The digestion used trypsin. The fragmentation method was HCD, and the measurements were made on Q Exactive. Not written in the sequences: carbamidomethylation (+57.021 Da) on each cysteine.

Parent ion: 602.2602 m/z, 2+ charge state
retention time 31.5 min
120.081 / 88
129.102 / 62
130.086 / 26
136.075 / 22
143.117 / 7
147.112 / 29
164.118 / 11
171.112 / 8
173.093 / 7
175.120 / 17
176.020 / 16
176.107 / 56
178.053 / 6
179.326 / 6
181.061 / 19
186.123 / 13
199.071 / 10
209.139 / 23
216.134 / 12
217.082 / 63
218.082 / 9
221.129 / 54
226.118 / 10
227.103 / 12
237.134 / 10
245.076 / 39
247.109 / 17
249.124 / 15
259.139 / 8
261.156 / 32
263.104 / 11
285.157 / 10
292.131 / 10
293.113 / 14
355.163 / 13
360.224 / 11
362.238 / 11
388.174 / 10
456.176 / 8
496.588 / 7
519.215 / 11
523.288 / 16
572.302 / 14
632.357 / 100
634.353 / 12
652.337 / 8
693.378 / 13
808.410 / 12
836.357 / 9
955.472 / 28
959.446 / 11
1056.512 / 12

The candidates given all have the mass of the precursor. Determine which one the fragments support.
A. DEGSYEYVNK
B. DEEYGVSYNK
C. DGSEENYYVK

Candidate A. Count of matched b and y ions: 7 for A, 4 for B and 2 for C.

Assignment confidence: 99%
Peak identities:
- 147.112: y1
- 261.156: y2
- 360.224: y3
- 523.288: y4
- 652.337: y5
- 959.446: y8
- 245.076: b2
- 129.102: y1-H2O
- 130.086: y1-NH3
- 217.082: a2
- 456.176: int(YEY)
- 136.075: immonium Y